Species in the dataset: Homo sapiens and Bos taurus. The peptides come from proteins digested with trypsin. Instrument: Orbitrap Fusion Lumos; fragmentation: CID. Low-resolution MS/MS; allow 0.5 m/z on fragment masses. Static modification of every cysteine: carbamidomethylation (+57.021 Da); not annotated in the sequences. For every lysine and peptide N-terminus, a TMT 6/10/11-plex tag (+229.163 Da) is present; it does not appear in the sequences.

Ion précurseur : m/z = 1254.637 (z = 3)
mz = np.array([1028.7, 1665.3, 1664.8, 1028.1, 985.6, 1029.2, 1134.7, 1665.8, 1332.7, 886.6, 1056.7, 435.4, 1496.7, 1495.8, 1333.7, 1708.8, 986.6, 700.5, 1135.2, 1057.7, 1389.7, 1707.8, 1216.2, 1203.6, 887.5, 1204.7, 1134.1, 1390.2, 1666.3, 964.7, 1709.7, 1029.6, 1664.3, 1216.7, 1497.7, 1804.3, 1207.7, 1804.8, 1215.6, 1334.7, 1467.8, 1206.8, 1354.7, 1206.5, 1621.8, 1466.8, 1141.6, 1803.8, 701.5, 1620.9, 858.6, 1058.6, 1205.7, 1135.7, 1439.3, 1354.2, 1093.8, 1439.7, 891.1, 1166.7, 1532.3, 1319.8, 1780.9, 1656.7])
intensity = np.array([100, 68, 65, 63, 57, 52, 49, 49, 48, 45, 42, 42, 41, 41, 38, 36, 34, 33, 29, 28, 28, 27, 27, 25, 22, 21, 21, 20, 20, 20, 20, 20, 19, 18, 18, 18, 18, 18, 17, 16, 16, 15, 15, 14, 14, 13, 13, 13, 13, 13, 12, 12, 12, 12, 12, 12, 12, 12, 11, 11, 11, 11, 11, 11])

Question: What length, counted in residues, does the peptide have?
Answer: A total of 28 residues.

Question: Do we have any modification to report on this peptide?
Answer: Nope.

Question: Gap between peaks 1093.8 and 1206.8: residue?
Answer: The residue mass of leucine or isoleucine (L/I) is 113.1, which matches the gap of 113.0.

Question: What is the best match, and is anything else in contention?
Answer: VENGAWVAFEYPDFQGQQFILEKGDYPR
Chance of being right: 99%
Close rivals: none

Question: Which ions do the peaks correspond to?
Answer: 435.4 is y3 +YPR | 964.7 is y6 +KGD | 1093.8 is y7 +E | 1206.8 is y8 +L | 1319.8 is y9 +I | 1466.8 is y10 +F | 1028.1 is y15(2+) | 1134.1 is y17(2+) +PD | 1215.6 is y18(2+) +Y | 700.5 is b5 | 886.6 is b6 +W | 985.6 is b7 +V | 1056.7 is b8 +A | 1203.6 is b9 +F | 1332.7 is b10 +E | 1495.8 is b11 +Y | 1707.8 is b13 +PD | 1664.8 is b25(2+) | 858.6 is a6 | 1467.8 is a11 | 701.5 is b5 isotope | 887.5 is b6 isotope | 986.6 is b7 isotope | 1057.7 is b8 isotope | 1204.7 is b9 isotope | 1333.7 is b10 isotope | 1496.7 is b11 isotope